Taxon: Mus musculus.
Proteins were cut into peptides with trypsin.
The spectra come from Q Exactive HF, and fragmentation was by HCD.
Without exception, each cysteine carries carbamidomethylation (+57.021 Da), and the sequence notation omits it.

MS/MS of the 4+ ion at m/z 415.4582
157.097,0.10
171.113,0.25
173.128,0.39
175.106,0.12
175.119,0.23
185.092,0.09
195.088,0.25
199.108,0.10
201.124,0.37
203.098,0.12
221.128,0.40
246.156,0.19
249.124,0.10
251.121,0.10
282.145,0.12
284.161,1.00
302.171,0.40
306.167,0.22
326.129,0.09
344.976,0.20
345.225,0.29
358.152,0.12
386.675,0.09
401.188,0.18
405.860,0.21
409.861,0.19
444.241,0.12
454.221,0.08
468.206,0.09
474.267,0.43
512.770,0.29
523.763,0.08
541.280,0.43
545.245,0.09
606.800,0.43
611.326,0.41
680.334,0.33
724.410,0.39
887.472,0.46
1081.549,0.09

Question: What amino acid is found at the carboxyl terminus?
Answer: Arginine, written R.

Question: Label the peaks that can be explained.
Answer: 171.113 [a_2], 175.119 [y_1], 195.088 [int GH], 199.108 [b_2], 221.128 [int TF-CO], 246.156 [y_2], 249.124 [int TF], 282.145 [b_3-H2O], 306.167 [y_5 2+], 326.129 [int MGH], 345.225 [y_3], 358.152 [int GHY], 386.675 [b_7 2+], 444.241 [y_7 2+], 468.206 [b_8 2+], 474.267 [y_4], 512.770 [y_8 2+], 541.280 [y_9 2+], 606.800 [y_10 2+], 611.326 [y_5], 680.334 [y_11 2+], 724.410 [y_6], 887.472 [y_7], 1081.549 [y_9]

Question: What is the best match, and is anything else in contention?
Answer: PTTFMGHYLHEVAR
How sure: very strong

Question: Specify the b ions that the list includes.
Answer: b2, b7 and b8.

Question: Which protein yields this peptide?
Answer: Albumin (Alb, P07724), residues 155 to 168.

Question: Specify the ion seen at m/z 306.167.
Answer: The peak at m/z 306.167 comes from y_5 2+, that is, the last 5 residues (HEVAR), charge 2+.

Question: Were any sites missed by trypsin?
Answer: No site was missed.